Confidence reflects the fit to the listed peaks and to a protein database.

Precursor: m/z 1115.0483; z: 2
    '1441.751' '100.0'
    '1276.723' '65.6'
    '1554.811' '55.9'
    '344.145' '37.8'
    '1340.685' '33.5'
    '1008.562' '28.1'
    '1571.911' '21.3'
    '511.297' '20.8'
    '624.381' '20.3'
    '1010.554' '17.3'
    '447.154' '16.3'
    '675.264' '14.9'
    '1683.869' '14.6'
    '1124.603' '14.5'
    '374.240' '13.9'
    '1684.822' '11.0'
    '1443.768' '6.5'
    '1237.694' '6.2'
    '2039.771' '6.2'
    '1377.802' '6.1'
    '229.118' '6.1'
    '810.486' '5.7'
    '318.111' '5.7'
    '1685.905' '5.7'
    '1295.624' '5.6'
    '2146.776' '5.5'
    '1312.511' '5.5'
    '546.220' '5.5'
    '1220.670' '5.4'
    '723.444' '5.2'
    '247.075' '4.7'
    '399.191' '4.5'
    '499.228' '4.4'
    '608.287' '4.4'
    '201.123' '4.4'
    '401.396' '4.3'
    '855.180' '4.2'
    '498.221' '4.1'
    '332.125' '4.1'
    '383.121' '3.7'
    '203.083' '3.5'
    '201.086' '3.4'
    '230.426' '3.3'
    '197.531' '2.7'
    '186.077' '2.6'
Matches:
  VEDMAELTCLNEASVLHNLK (0.99)
Molecular formula: C94H157N25O33S2; Calculated monoisotopic mass: 2228.0817 Da; Explained intensity: 67%; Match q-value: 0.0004; Observed mass: 2228.082 Da; Stretches of unproven order: V1-E2, M4-A5, E12-A13, N18-K20
Assignments:
* 1441.75 = y13
* 1554.81 = y14
* 344.15 = b3
* 1340.69 = y12
* 511.30 = y4
* 624.38 = y5
* 1010.55 = y9
* 447.15 = int EDMA
* 675.26 = b6
* 1683.87 = y15
* 1124.60 = y10
* 374.24 = y3
* 1237.69 = y11
* 229.12 = b2
* 810.49 = y7
* 318.11 = int DMA
* 546.22 = b5
* 1220.67 = y11-17
* 723.44 = y6
* 247.08 = int DM
* 201.12 = a2
* 332.13 = int MAE
* 203.08 = int MA
* 201.09 = int AE

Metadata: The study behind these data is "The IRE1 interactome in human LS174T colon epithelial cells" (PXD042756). Origin (species): Homo sapiens. Recorded for this sample: strain: LS174T; material: colon epithelial cell line. Enzyme used for proteolysis: trypsin. The mass spectrometer used for acquisition was Q Exactive. Fragment peaks have been charge-reduced to 1+ wherever their charge could be determined.